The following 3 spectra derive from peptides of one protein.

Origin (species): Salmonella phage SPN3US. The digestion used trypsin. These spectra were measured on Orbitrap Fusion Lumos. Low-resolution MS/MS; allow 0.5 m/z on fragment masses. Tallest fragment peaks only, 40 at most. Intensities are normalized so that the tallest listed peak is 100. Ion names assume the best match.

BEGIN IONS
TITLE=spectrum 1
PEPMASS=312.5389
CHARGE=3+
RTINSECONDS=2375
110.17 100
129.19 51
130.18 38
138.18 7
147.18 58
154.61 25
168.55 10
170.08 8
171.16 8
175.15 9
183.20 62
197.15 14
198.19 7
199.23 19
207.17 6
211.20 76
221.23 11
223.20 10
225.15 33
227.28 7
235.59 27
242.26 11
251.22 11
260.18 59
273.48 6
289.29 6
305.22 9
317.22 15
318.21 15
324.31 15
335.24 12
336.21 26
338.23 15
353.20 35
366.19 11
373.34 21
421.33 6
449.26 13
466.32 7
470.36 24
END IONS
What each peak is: 110.17 = H immonium; 260.18 = y2; 147.18 = y1; 129.19 = y1-18; 353.20 = b3; 336.21 = b3-17; 470.36 = y4; 373.34 = y3; 335.24 = b3-18; 466.32 = b4
Proposed peptides:
#1 KSHLPLLK [very high, 99%]

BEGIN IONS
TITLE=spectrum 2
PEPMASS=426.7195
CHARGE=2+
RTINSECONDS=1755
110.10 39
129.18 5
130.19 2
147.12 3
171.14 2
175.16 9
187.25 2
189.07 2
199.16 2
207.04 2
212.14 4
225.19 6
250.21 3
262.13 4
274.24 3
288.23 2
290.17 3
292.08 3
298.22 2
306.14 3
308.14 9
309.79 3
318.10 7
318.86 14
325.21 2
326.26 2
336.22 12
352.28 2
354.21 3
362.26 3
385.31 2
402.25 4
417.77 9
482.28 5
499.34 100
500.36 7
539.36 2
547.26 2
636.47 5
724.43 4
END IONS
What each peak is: 499.34 = y4; 110.10 = H immonium; 318.86 = y5^2; 336.22 = b3-18; 175.16 = y1; 417.77 = precursor-18^2; 500.36 = y4+i; 636.47 = y5; 482.28 = y4-17; 402.25 = y3; 354.21 = b3; 362.26 = y6^2; 250.21 = y4^2; 385.31 = y3-17; 189.07 = a2; 288.23 = y2; 199.16 = b2-18; 547.26 = b5-18
Proposed peptides:
#1 ESHPNLR [very high, 99%]

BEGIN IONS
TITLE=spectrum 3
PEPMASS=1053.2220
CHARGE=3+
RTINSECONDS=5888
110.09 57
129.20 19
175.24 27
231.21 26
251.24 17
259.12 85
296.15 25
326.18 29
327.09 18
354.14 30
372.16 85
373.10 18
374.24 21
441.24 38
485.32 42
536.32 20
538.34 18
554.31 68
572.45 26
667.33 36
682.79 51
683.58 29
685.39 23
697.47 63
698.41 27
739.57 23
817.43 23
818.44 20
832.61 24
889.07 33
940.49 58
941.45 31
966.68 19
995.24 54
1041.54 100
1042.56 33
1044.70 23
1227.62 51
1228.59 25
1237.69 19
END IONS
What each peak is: 1041.54 = y10; 372.16 = b3; 259.12 = b2; 554.31 = b5-18; 697.47 = y6; 940.49 = y9; 110.09 = H immonium; 995.24 = y18^2; 1227.62 = y11; 682.79 = y12^2; 485.32 = b4; 667.33 = b6-18; 1042.56 = y10+i; 889.07 = y16^2; 941.45 = y9+i; 354.14 = b3-18; 175.24 = y1; 698.41 = y6+i; 572.45 = b5; 231.21 = a2; 1228.59 = y11+i; 832.61 = y15^2; 739.57 = y13^2; 685.39 = b6; 374.24 = y3; 536.32 = y14^3; 373.10 = b3+i
Proposed peptides:
#1 EEILSILEKNPDIGEIHWTGGEPLLAQR [very high, 99%]

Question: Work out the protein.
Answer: Putative radical SAM superfamily protein 2 (SPN3US_0164, G5DEQ7).

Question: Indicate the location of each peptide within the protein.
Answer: EEILSILEKNPDIGEIHWTGGEPLLAQR (13-40), ESHPNLR (51-57), KSHLPLLK (69-76).

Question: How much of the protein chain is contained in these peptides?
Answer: 43 of 264 amino acid residues (16%).